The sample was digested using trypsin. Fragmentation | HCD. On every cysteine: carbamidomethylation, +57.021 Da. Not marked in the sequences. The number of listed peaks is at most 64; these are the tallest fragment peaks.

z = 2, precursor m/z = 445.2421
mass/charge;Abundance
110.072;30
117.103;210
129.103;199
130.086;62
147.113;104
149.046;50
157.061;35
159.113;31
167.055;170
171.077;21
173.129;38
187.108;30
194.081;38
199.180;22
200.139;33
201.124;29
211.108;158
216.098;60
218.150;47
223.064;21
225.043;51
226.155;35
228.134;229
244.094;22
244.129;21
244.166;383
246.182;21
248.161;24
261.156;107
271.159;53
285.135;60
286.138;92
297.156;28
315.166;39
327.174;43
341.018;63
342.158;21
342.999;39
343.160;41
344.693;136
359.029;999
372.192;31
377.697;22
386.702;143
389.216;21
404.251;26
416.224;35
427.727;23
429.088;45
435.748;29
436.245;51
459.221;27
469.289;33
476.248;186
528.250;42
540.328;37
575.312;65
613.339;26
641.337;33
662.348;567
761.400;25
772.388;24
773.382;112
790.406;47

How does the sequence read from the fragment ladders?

Since the precursor at m/z 445.2421 has charge 2+, its neutral mass is 888.470 Da.

y fragments, read from the C-terminus, starting with one water and one proton (19.018):
y1 147.113: +128.095 = K
y2 261.156: +114.043 = N
y3 389.216: +128.060 = Q
y4 476.248: +87.032 = S
y5 575.312: +99.064 = V
y6 662.348: +87.036 = S
y7 790.406: +128.058 = Q
Mass difference, last y ion to MH+: 99.07 = V

From the N-terminus, the b series, with one proton (1.007) as its origin:
b2 228.134: +227.127 = a gap (could be A + R, or L/I + N, or Q + V, in either order)
b3 315.166: +87.032 = S

Record: peptide VQSVSQNK, matched; mass 888.466 Da, calculated.

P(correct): 99%
Fragment assignments:
129.103  y1-H2O
130.086  y1-NH3
147.113  y1
200.139  a2
211.108  b2-NH3
228.134  b2
244.129  y2-NH3
261.156  y2
297.156  b3-H2O
315.166  b3
372.192  y3-NH3
386.702  y7-H2O++
389.216  y3
459.221  y4-NH3
476.248  y4
575.312  y5
662.348  y6
772.388  y7-H2O
773.382  y7-NH3
790.406  y7